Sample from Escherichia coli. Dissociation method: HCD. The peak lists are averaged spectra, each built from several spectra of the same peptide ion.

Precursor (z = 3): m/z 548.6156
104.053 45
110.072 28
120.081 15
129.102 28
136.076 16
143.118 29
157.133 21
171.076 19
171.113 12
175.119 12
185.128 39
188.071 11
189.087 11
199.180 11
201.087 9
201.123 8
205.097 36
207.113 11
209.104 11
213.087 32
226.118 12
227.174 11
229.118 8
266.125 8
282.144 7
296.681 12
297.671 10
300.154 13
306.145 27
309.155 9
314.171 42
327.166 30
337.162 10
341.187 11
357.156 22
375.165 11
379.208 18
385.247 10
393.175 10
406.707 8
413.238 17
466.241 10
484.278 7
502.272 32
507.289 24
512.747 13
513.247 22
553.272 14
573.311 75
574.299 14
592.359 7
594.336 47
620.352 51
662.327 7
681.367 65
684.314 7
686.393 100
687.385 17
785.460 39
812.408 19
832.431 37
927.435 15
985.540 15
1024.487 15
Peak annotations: 594.34 [y5], 297.67 [y5(2+)], 681.37 [y6], 341.19 [y6(2+)], 812.41 [y7], 406.71 [y7(2+)], 927.44 [y8], 1024.49 [y9], 512.75 [y9(2+)], 171.11 [b2], 379.21 [b4], 620.35 [b6], 832.43 [b8], 129.10 [y1-H2O], 143.12 [a2], 592.36 [a6], 337.16 [int AHQ], 104.05 [immonium M], 110.07 [immonium H], 120.08 [immonium F]
Best match: GIAHQLPDMSSGFRK [very high]
Backbone bonds with an ion: 7 of 14 | Source protein: Cytochrome c-type protein TorC (torC, P33226) | Species: Escherichia coli